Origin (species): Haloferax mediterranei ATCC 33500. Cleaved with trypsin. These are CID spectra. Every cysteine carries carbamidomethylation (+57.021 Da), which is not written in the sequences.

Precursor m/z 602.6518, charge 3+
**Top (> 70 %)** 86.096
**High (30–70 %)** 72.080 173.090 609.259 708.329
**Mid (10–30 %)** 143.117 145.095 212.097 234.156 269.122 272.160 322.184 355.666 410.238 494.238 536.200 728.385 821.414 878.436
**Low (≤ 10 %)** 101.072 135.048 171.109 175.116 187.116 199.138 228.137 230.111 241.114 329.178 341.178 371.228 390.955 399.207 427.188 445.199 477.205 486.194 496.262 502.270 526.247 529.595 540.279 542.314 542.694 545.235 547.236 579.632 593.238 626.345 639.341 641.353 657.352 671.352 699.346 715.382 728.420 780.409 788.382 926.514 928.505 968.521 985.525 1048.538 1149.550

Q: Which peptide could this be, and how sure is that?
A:
1) TAVVGTQTGIGLVDGDFR	99%

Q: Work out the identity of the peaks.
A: immonium V at 72.08, immonium L/I at 86.10, a2+ at 145.10, b2+ at 173.09, y1+ at 175.12, TQ internal at 230.11, b3+ at 272.16, y2+ at 322.18, TGIG internal at 329.18, b4+ at 371.23, b5-H2O+ at 410.24, y4-NH3+ at 477.21, y4+ at 494.24, y9++ at 496.26, y5+ at 609.26, b7-H2O+ at 639.34, b7+ at 657.35, y6+ at 708.33, y7+ at 821.41, y8+ at 878.44, b10+ at 928.51, b11+ at 985.53, y10+ at 1048.54